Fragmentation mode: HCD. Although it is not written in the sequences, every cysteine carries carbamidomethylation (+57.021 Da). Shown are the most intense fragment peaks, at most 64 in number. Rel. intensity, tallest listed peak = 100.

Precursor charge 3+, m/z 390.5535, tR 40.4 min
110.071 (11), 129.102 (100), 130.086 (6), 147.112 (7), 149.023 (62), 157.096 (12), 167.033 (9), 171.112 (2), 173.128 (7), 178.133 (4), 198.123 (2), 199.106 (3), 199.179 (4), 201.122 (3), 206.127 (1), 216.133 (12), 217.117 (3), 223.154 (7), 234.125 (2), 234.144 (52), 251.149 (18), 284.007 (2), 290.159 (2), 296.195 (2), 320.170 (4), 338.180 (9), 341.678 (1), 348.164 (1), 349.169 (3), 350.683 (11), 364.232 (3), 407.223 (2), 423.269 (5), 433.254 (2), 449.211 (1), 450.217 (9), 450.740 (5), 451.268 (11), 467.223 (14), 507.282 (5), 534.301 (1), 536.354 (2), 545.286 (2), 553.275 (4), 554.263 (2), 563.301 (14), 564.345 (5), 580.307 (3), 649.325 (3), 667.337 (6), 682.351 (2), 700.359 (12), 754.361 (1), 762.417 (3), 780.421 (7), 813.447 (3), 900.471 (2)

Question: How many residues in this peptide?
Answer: 11 residues.

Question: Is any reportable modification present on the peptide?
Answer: No, none to report.

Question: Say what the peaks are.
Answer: imm H (110.071), a2 (129.102), y1-NH3 (130.086), y1 (147.112), b2 (157.096), internal LS-CO (173.128), internal LS (201.122), y2-H2O (216.133), y2-NH3 (217.117), internal LH-CO (223.154), y2 (234.144), internal LH (251.149), internal SLH-H2O (320.170), internal SLH (338.180), y6-H2O++ (341.678), y3 (349.169), y6++ (350.683), internal LHI (364.232), y7++ (407.223), y4 (450.217), y8++ (450.740), internal HITD (467.223), y9++ (507.282), y5-H2O (545.286), y5 (563.301), y6-H2O (682.351), y6 (700.359), y7 (813.447), y8 (900.471)

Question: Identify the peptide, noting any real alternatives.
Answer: GVLSLHITDSK
Match probability: 99%
Next best: none found

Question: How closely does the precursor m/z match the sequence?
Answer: -5.6 ppm, based on a calculated m/z of 390.5557.

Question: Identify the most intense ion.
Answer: The signal at m/z 129.102 corresponds to a2, namely the first 2 residues (GV), charge 1+, minus CO.

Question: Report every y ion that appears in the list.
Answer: y1, y2, y3, y4, y5, y6, y7, y8 and y9.

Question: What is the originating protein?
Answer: GTP-binding protein Di-Ras3 (DIRAS3, O95661), residues 83 to 93.